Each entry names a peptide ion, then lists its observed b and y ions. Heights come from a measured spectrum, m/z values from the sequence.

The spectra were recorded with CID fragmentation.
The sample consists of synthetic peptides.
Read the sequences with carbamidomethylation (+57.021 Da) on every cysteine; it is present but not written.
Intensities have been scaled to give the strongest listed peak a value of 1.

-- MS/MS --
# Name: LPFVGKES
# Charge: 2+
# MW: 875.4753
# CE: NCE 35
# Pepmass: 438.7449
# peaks
211.144,0.10 b2
235.092,0.03 y2
333.676,0.12 y6++
358.213,0.06 b3
363.187,0.02 y3
382.203,1.00 y7++
386.224,0.07 b7++
420.209,0.24 y4
457.281,0.05 b4
519.277,0.12 y5
642.397,0.04 b6
666.346,0.32 y6
763.398,0.11 y7
771.440,0.02 b7

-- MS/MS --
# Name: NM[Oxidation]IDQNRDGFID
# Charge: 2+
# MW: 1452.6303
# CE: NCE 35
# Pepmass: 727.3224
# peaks
247.129,0.06 y2
262.086,0.09 b2
361.677,0.01 y6++
375.170,0.06 b3
394.197,0.03 y3
418.698,0.01 y7++
451.219,0.03 y4
490.197,0.06 b4
502.217,0.01 b8++
530.727,0.03 b9++
540.241,0.03 y9++
566.246,0.09 y5
596.783,0.24 y10++
604.262,0.55 b10++
618.255,0.06 b5
660.804,1.00 b11++
670.301,0.33 y11++
722.347,0.01 y6
836.390,0.06 y7
888.399,0.12 b7
964.448,0.18 y8
1003.426,0.07 b8
1060.448,0.06 b9
1079.475,0.21 y9
1192.559,0.19 y10
1207.516,0.25 b10

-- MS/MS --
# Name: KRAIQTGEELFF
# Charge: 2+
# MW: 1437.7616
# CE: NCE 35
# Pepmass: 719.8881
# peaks
285.203,0.02 b2
313.155,0.13 y2
426.239,0.02 y3
442.751,0.04 b8++
469.325,0.07 b4
507.272,0.09 b9++
555.281,0.12 y4
563.814,0.40 b10++
597.383,0.16 b5
637.349,1.00 b11++
655.841,0.01 y11++
684.324,0.02 y5
698.431,0.07 b6
755.452,0.02 b7
842.393,0.02 y7
884.495,0.11 b8
970.452,0.01 y8
1013.537,0.12 b9
1126.621,0.22 b10
1273.690,0.01 b11
1310.674,0.02 y11

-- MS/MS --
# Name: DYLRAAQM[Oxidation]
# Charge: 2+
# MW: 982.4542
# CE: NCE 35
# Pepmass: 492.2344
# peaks
166.053,0.40 y1
274.645,0.01 b4++
279.098,0.28 b2
294.112,0.37 y2
345.682,0.02 b6++
353.189,0.05 y6++
365.149,0.09 y3
392.182,0.16 b3
409.711,0.11 b7++
434.721,0.12 y7++
436.186,0.23 y4
548.283,0.26 b4
592.287,0.33 y5
619.320,0.17 b5
690.357,0.82 b6
705.371,0.50 y6
818.416,1.00 b7